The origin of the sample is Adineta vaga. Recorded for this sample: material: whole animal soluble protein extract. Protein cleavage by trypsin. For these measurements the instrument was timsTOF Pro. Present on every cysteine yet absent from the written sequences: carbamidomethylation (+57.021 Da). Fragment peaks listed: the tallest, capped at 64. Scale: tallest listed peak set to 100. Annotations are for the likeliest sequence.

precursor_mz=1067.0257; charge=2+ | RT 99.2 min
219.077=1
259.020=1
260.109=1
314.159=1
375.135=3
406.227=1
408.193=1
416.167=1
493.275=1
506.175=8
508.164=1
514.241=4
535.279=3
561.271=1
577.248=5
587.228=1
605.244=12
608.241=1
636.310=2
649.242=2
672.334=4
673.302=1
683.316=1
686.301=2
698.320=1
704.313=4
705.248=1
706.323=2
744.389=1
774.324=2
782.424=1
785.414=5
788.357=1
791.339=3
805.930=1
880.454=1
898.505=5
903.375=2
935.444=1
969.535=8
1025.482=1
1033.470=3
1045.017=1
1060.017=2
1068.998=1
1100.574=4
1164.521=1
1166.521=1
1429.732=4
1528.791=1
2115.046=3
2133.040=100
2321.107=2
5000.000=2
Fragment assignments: {"260.109": "b(2)", "375.135": "b(3)", "406.227": "y(4)", "493.275": "int(IIHE)", "506.175": "b(4)", "535.279": "y(5)", "577.248": "a(5)", "587.228": "b(5)-H2O", "605.244": "b(5)", "672.334": "y(6)", "686.301": "b(6)-H2O", "704.313": "b(6)", "785.414": "y(7)", "791.339": "b(7)", "805.930": "y(15)-NH3 2+", "898.505": "y(8)", "969.535": "y(9)", "1033.470": "b(9)", "1100.574": "y(10)", "1164.521": "b(10)", "1429.732": "y(13)", "1528.791": "y(14)", "2133.040": "parent"}
First choice: CVDMVVSELMAIIHEATSK
Reliability: 0.99
Mods: only the fixed ones | Precursor mass error: +2.5 ppm | Intensity explained: 80% | Bond coverage: 13 of 18 | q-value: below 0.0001 | Neutral mass: 2132.037 Da